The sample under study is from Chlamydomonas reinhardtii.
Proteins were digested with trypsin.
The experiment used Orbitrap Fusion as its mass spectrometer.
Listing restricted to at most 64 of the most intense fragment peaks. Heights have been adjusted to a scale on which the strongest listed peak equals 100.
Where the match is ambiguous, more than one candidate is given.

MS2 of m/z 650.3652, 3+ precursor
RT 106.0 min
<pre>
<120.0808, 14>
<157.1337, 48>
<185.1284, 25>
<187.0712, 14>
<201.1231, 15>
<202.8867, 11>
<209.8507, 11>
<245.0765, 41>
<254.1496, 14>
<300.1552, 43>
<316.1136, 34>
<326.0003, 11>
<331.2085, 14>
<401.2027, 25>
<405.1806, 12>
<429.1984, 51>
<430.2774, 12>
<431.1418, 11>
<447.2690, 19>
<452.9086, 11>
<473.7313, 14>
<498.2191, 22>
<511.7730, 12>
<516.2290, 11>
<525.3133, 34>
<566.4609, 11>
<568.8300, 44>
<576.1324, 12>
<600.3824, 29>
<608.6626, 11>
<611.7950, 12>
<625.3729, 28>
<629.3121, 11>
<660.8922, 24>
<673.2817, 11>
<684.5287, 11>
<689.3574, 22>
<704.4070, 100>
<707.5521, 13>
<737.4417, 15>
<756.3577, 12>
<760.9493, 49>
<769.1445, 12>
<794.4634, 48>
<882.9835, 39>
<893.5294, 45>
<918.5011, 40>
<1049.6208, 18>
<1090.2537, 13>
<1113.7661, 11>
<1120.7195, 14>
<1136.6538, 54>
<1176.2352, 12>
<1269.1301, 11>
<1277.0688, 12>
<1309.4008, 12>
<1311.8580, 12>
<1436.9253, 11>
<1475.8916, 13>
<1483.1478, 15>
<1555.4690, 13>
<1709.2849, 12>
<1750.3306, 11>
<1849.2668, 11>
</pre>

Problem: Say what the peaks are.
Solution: 157.13 = a2+ | 185.13 = b2+ | 187.07 = int AD | 201.12 = int IS | 245.08 = int DE | 300.16 = b3+ | 316.11 = int ADE | 331.21 = y3+ | 401.20 = a4+ | 429.20 = b4+ | 430.28 = y4+ | 447.27 = y9++ | 525.31 = y11++ | 568.83 = y12++ | 600.38 = y6+ | 625.37 = y13++ | 629.31 = b6+ | 660.89 = y14++ | 704.41 = y15++ | 737.44 = y7+ | 760.95 = y16++ | 794.46 = y8+ | 882.98 = y18++ | 893.53 = y9+ | 918.50 = y19++ | 1049.62 = y11+ | 1136.65 = y12+

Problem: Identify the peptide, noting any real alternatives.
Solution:
1) IADEISAISGVVGHGLVVGR 99%

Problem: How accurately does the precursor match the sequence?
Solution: The m/z should be 650.3653 in theory, so the error is -0.2 ppm.

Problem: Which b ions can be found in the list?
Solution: b2, b3, b4 and b6.

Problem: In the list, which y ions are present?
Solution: y3, y4, y6, y7, y8, y9, y11, y12, y13, y14, y15, y16, y18 and y19.

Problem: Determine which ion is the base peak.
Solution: The ion y15++ accounts for m/z 704.4070: the last 15 residues (SAISGVVGHGLVVGR), charge 2+.